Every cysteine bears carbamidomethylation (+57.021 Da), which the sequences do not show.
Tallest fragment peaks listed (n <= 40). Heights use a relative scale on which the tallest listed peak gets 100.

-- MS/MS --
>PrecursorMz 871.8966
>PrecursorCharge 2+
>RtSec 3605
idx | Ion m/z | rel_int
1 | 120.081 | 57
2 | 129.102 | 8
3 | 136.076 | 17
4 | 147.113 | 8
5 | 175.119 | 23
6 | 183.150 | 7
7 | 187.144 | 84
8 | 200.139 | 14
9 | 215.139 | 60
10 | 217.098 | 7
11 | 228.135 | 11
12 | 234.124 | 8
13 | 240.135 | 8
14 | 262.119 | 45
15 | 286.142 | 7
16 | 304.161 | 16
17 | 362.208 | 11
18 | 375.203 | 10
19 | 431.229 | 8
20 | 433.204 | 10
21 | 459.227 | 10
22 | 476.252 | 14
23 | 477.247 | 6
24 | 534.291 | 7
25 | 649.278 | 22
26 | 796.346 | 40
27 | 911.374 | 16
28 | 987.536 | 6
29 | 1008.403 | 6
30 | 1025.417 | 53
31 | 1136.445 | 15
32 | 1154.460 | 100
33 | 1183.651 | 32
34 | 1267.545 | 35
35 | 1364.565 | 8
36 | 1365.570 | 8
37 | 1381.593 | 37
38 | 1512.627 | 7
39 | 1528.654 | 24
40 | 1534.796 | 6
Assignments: y1 +R = 175.119, y2 +E = 304.161, y3 +E = 433.204, y5 +SE = 649.278, y6 +F = 796.346, y7 +D = 911.374, y8 +N = 1025.417, y9 +E = 1154.460, y10 +I = 1267.545, y11 +N = 1381.593, y12 +F = 1528.654, b2 +TL = 215.139, b3 +F = 362.208, b4 +N = 476.252, y9-H2O = 1136.445, y11-NH3 = 1364.565, b4-NH3 = 459.227, a2 = 187.144, NI-CO internal = 200.139, NI internal = 228.135, FN-CO internal = 234.124, FN internal = 262.119, LFN internal = 375.203, F immonium = 120.081, y11-NH3 isotope = 1365.570
Putative peptide: TLFNIENDFSEEER
Confidence: firm, 99%
PTMs: none
Share of listed intensity explained: 84%
Precursor neutral mass: 1741.779 Da

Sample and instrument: Enzymatic digestion was performed using trypsin. Fragmentation = HCD.